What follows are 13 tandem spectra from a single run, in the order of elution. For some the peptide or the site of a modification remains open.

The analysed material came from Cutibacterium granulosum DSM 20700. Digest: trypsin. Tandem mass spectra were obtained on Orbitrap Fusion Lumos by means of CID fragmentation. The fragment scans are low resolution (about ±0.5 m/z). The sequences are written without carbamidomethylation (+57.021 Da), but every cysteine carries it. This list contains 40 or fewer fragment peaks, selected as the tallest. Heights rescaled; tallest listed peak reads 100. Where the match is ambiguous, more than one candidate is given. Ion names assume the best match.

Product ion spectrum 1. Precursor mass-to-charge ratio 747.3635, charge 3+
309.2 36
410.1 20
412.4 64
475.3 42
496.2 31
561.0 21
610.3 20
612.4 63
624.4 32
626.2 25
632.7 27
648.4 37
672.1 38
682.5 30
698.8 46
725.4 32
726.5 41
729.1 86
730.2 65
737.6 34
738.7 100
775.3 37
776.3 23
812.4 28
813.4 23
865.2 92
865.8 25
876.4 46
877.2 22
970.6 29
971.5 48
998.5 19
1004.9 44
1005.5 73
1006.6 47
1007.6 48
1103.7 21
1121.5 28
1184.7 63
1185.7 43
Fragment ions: 412.4 b4 | 475.3 y4 | 610.3 y10^2 or y15^3 | 612.4 y5 | 648.4 b6 | 682.5 b12^2 | 775.3 y6 | 776.3 y6 M+1 | 865.2 y14^2 | 876.4 y7 | 877.2 y7 M+1 | 1004.9 b17^2 | 1005.5 y8 | 1006.6 y8 M+1 | 1103.7 b10-H2O | 1121.5 b10
Peptide matches:
1) LINAVHNEETIETYHNEGR with an M+1 precursor	98%
Monoisotopic mass: 2238.0665 Da | Explained intensity: 42% | Taxon: Cutibacterium granulosum | Observed mass: 2239.069 Da (M+1 peak)

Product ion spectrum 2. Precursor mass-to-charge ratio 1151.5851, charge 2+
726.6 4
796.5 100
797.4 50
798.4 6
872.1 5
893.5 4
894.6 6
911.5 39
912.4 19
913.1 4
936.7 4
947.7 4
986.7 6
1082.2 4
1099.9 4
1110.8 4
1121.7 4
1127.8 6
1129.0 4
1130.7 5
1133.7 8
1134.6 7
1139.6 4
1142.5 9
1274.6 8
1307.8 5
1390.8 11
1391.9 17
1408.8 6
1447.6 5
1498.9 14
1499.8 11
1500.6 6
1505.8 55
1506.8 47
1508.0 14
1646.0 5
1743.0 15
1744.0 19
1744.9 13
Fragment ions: 936.7 y16^2 | 1139.6 b11-NH3 | 1142.5 p-H2O^2 | 1274.6 y11 | 1390.8 b13 | 1505.8 b14 | 1506.8 b14 M+1 | 1744.0 y15 | 1744.9 y15 M+1
Peptide matches:
1) TVETKPFPQGAPHN(+0.98)GLEWHR	60%
2) TVETKPFPQGAPHNGLEWHR with an M+1 precursor	20%
3) something unlisted	20%
The extra dalton could be deamidation or an isotope peak.
Observed mass: 2301.156 Da

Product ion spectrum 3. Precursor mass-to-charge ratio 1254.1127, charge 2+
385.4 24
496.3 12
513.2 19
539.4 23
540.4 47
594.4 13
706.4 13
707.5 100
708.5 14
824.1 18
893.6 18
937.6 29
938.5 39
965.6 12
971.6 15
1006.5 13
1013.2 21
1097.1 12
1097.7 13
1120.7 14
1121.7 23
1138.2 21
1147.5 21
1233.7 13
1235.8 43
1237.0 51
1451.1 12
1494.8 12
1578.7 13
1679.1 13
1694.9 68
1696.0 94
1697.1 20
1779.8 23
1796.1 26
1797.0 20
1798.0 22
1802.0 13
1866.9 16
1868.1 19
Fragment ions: 385.4 y3 | 496.3 y4-NH3 | 513.2 y4 or a6 | 707.5 y6 | 708.5 y6 M+1 | 893.6 y8 | 1006.5 y9 | 1120.7 y11 | 1233.7 y12-H2O | 1694.9 y16 | 1796.1 y17 | 1797.0 y17 M+1 | 1866.9 y18 | 1868.1 y18 M+1
Peptide matches:
1) VDGPDGVATPFQAMGGLADGHQPIR with an M+1 precursor	90%
Monoisotopic mass: 2505.2071 Da | Explained intensity: 37% | Taxon: Cutibacterium granulosum | Observed mass: 2506.211 Da (M+1 peak)

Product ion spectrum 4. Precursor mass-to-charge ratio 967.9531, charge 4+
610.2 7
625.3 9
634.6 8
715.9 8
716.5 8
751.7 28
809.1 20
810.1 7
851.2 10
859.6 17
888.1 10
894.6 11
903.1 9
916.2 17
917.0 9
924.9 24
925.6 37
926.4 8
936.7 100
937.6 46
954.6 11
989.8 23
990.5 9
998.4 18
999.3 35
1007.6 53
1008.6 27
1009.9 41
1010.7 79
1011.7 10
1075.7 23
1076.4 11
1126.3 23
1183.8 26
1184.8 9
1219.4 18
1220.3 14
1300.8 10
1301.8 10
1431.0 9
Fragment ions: 634.6 b12^2 | 715.9 b13^2 | 751.7 b14^2 | 809.1 b15^2 | 859.6 b16^2 | 888.1 y16^2 | 894.6 b9 | 916.2 b17-H2O^2 or y24-H2O^3 | 924.9 b17^2 | 936.7 y17^2 | 989.8 y9 or b18-H2O^2 | 998.4 b18^2 | 1007.6 b10 | 1008.6 b10 M+1 | 1009.9 y18^2 | 1075.7 y19^2 | 1126.3 y20^2 | 1183.8 y21^2 | 1219.4 y22^2 | 1300.8 y23^2
Peptide matches:
1) GGLFHTSGHLPYYADTMFPPMLADEERDAEGNVTK with an M+2 precursor	80%
2) GGLFHTSGHLPYYADTMFPPMLADEERDAEGN(+0.98)VTK with an M+1 precursor	5%
The extra dalton could be deamidation or an isotope peak.
Taxon: Cutibacterium granulosum | Observed mass: 3867.783 Da (M+2 peak)

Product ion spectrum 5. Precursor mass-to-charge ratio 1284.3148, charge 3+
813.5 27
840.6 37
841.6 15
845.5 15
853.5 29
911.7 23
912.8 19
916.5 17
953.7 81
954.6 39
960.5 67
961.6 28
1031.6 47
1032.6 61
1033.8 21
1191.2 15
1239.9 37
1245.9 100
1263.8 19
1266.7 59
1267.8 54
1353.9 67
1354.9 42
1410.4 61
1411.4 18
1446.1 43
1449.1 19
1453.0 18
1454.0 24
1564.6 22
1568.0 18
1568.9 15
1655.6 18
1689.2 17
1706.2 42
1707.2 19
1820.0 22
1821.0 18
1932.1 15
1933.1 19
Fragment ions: 813.5 b17^2 | 840.6 y8 | 841.6 y8 M+1 | 953.7 y9 | 954.6 y9 M+1 | 1031.6 b10 | 1266.7 y12 | 1267.8 y12 M+1 | 1353.9 y13 | 1354.9 y13 M+1 | 1449.1 b29^2 | 1453.0 y14 | 1568.0 y15 | 1568.9 y15 M+1 | 1820.0 y17 | 1821.0 y17 M+1
Peptide matches:
1) DPQVGQVHVAPGNPGTASFAVN(+0.98)HDVSPTDLPAVVDLAR with an M+2 precursor	45%
2) DPQVGQVHVAPGN(+0.98)PGTASFAVNHDVSPTDLPAVVDLAR with an M+2 precursor	35%
3) something unlisted	20%
Observed mass: 3849.923 Da (M+2 peak)

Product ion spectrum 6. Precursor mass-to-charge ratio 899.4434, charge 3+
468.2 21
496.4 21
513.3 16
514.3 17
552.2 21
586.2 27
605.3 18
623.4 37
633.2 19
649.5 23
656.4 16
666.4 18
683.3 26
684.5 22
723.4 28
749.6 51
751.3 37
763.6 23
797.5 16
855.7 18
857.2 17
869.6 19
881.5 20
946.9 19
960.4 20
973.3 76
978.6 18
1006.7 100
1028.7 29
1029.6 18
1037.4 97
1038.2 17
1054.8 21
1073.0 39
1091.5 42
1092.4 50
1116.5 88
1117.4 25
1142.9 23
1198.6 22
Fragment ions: 552.2 b4 | 605.3 b5-H2O | 623.4 b5 | 649.5 y12^2 | 723.4 a6 | 749.6 y14^2 | 751.3 b6 | 869.6 b15-H2O^2 | 973.3 y18^2 | 1037.4 y19^2 | 1073.0 y20^2 | 1116.5 y21^2 | 1198.6 b10
Peptide matches:
1) YDWSAQFSNVSLEEVRPAALDAAR with an M+1 precursor	55%
2) YDWSAQ(+0.98)FSNVSLEEVRPAALDAAR	15%
3) YDWSAQFSN(+0.98)VSLEEVRPAALDAAR	10%
4) something unlisted	20%
The extra dalton could be deamidation or an isotope peak.
Observed mass: 2695.308 Da (M+1 peak)

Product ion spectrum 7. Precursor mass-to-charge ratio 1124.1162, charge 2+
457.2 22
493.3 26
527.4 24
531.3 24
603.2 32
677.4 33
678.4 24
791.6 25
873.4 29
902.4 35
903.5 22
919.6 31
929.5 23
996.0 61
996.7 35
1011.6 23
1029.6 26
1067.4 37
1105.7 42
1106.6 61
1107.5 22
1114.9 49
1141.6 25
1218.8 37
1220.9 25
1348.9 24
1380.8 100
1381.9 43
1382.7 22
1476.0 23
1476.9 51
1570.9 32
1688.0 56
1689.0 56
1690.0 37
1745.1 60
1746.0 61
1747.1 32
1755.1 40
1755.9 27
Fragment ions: 493.3 y4 | 531.3 a6 | 677.4 y6 | 791.6 y7 | 873.4 y16^2 | 919.6 y8 | 929.5 y17^2 | 1011.6 b10-NH3 | 1029.6 y19-H2O^2 | 1067.4 y20^2 | 1105.7 y10 | 1114.9 p-H2O^2 | 1141.6 b11 | 1218.8 y11 | 1476.0 y13 | 1688.0 y15 | 1689.0 y15 M+1 | 1745.1 y16 | 1746.0 y16 M+1
Peptide matches:
1) LGAFLGPDKELSVQNLAQAFK with an M+1 precursor	98%
Monoisotopic mass: 2245.2107 Da | Explained intensity: 47% | Observed mass: 2246.218 Da (M+1 peak)

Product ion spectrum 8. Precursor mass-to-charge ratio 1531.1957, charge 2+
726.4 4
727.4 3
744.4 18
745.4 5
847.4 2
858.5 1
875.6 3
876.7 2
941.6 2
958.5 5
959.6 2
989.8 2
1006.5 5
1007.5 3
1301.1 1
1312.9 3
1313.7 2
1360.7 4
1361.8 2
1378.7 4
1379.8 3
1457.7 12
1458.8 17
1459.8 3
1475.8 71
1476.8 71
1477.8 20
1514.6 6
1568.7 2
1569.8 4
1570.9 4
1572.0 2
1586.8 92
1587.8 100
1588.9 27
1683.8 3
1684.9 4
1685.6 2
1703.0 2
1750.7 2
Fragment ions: 726.4 b6-H2O | 744.4 b6 | 745.4 b6 M+1 | 858.5 b7-NH3 | 958.5 y7 | 959.6 y7 M+1 | 1006.5 b8 | 1007.5 b8 M+1 | 1312.9 y11 | 1360.7 b11 | 1361.8 b11 M+1 | 1457.7 b12-H2O | 1458.8 b12-NH3 | 1459.8 b12-NH3 M+1 | 1475.8 b12 | 1476.8 b12 M+1 | 1569.8 y14-NH3 | 1570.9 y14-NH3 M+1 | 1586.8 y14 | 1587.8 y14 M+1 | 1683.8 y15-H2O | 1684.9 y15-NH3
Peptide matches:
1) RPVYLDMMPPCN(+0.98)GGCPAGENIQEWLR	90%
Monoisotopic mass: 3060.3714 Da | Precursor mass error: +1.8 ppm | Explained intensity: 84% | Observed mass: 3060.377 Da

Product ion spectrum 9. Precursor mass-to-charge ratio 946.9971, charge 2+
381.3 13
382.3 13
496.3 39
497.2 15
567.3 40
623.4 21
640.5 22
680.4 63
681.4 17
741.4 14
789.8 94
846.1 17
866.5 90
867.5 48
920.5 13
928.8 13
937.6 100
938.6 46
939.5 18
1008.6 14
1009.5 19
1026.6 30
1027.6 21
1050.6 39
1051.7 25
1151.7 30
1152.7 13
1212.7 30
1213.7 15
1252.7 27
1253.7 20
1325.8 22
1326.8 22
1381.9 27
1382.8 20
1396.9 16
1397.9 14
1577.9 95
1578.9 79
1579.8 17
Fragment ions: 381.3 y3 | 496.3 y4 | 497.2 y4 M+1 | 567.3 y5 | 623.4 b6-NH3 | 640.5 b6 | 680.4 y6 | 681.4 y6 M+1 | 741.4 b7 | 789.8 y14^2 | 846.1 y15^2 | 866.5 y7 | 867.5 y7 M+1 | 920.5 y8-NH3 | 1008.6 b10-H2O | 1009.5 b10-NH3 | 1026.6 b10 | 1027.6 b10 M+1 | 1050.6 y9 | 1051.7 y9 M+1 | 1151.7 y10 | 1152.7 y10 M+1 | 1212.7 b11 | 1213.7 b11 M+1 | 1252.7 y11 | 1253.7 y11 M+1 | 1325.8 b12 | 1326.8 b12 M+1 | 1381.9 y12 | 1382.8 y12 M+1 | 1396.9 b13 | 1397.9 b13 M+1 | 1577.9 y14 | 1578.9 y14 M+1
Peptide matches:
1) SNLPVETTLAWLADYAK with an M+1 precursor	99%
Monoisotopic mass: 1890.9727 Da | Explained intensity: 84% | Observed mass: 1891.980 Da (M+1 peak)

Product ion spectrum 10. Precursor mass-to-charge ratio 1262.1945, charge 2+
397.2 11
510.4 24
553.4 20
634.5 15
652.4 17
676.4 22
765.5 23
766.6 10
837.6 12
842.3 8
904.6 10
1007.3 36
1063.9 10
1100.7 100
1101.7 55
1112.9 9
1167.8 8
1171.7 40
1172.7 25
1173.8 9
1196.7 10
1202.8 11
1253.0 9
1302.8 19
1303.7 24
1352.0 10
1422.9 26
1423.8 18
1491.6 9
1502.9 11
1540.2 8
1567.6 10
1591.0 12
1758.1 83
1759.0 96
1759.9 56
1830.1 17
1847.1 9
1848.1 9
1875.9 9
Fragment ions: 510.4 b5 | 676.4 y5 | 765.5 b8 | 766.6 b8 M+1 | 904.6 y7 | 1007.3 y19^2 | 1063.9 y20^2 | 1100.7 y9 | 1101.7 y9 M+1 | 1171.7 y10 | 1172.7 y10 M+1 | 1202.8 b13-H2O | 1253.0 p-H2O^2 | 1302.8 y11 | 1352.0 b14 | 1422.9 b15 | 1423.8 b15 M+1 | 1502.9 y13 | 1758.1 y16 | 1759.0 y16 M+1 | 1847.1 b19 | 1848.1 b19 M+1
Peptide matches:
1) LIAVLPSAPASSLMAPVEVMIQER with an M+1 precursor	90%
Monoisotopic mass: 2521.3648 Da | Explained intensity: 71% | Taxon: Cutibacterium granulosum | Observed mass: 2522.374 Da (M+1 peak)

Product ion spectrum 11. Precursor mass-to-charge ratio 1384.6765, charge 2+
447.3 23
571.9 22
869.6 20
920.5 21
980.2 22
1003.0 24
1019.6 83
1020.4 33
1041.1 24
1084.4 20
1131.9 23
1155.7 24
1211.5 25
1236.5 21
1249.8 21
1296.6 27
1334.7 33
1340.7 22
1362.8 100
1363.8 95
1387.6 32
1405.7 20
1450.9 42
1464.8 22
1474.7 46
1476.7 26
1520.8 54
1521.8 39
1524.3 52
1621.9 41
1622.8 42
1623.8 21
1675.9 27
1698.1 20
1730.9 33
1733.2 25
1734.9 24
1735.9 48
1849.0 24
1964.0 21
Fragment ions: 447.3 y5 | 920.5 b8 | 1019.6 y9 | 1020.4 y9 M+1 | 1334.7 y24^2 | 1362.8 y12 | 1363.8 y12 M+1 | 1405.7 b13 | 1520.8 y14 | 1521.8 y14 M+1 | 1621.9 y15 | 1622.8 y15 M+1 | 1730.9 b16-H2O | 1734.9 y16
Peptide matches:
1) VVETM(+15.99)EQSLLTGTPFVFFYDSGGAR with an M+1 precursor	90%
Monoisotopic mass: 2766.3211 Da | Explained intensity: 48% | Taxon: Cutibacterium granulosum | Observed mass: 2767.338 Da (M+1 peak)

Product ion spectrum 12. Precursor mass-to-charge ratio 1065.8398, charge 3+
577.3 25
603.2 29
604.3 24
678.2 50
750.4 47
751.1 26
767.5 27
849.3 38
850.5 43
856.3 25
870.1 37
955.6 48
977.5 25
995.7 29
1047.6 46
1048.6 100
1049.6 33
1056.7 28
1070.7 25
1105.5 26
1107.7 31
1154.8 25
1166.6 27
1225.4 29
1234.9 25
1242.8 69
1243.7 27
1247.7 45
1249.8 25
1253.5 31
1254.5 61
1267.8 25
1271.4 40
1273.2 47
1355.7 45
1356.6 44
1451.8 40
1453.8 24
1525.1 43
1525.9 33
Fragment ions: 678.2 b14^2 | 750.4 y6 | 849.3 y7 | 856.3 b9 | 955.6 b10 | 977.5 y8 | 1242.8 b13 or b24-H2O^2 | 1253.5 y10 | 1271.4 y22^2 | 1355.7 b14 | 1356.6 b14 M+1 | 1453.8 y12 | 1525.1 b28^2 or y13
Peptide matches:
1) HGSATAEAMVESALWEASLFEQVGFHDFK with an M+1 precursor	70%
2) HGSATAEAMVESALWEASLFEQ(+0.98)VGFHDFK	20%
The extra dalton could be deamidation or an isotope peak.
Taxon: Cutibacterium granulosum | Observed mass: 3194.498 Da (M+1 peak)

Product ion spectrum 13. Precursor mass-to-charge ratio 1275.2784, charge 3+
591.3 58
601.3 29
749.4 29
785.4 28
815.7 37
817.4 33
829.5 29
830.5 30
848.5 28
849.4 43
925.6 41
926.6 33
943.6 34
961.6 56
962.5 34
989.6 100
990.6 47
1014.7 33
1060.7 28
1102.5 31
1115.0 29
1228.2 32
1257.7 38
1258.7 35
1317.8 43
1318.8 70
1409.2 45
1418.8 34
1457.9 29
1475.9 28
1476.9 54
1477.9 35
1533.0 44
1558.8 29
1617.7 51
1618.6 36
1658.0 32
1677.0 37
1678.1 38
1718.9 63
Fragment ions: 591.3 y6 | 601.3 b6 | 785.4 y8-H2O | 815.7 b8 | 943.6 b10 | 989.6 y10 | 990.6 y10 M+1 | 1102.5 y11 | 1317.8 y13 | 1457.9 b16-H2O | 1475.9 b16
Peptide matches:
1) SVLGIMTLGASSGDSVTVAGDDEEDVNTIADLVASDLDA with an M+1 precursor	45%
2) SVLGIMTLGASSGDSVTVAGDDEEDVN(+0.98)TIADLVASDLDA	15%
3) something unlisted	40%
The extra dalton could be deamidation or an isotope peak.
Observed mass: 3822.813 Da (M+1 peak)